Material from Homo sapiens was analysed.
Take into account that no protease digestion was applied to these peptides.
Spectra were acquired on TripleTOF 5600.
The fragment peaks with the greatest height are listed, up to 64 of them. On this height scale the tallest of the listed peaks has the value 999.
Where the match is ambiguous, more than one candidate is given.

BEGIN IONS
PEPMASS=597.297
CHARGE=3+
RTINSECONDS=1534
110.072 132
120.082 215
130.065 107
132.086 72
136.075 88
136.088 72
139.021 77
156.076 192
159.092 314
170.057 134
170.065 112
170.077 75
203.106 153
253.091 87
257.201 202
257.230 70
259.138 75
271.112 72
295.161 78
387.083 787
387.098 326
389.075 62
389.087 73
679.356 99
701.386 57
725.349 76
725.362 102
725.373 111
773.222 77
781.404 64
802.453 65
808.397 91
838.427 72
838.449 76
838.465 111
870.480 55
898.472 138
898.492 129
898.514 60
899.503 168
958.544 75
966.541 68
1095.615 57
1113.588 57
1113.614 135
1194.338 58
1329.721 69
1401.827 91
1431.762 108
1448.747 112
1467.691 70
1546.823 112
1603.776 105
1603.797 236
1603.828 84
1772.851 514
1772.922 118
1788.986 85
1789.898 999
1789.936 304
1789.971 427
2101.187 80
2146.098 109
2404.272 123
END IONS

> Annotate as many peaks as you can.
156.076 is y1 +H; 271.112 is y2 +D; 725.373 is y6; 838.449 is y7 +I; 966.541 is y8 +K; 1113.614 is y9 +F; 1431.762 is y12 +NGF; 1546.823 is y13 +D; 1603.797 is y14 +G; 253.091 is y2-H2O; 1095.615 is y9-H2O; 1789.898 is precursor; 110.072 is immonium H; 120.082 is immonium F; 159.092 is immonium W

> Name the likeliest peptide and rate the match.
WGDNGFFKILRGQDH (prob. 0.99)

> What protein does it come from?
Cathepsin B (CTSB, P07858), residues 304 to 318.

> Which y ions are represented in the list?
y1, y2, y6, y7, y8, y9, y12, y13 and y14.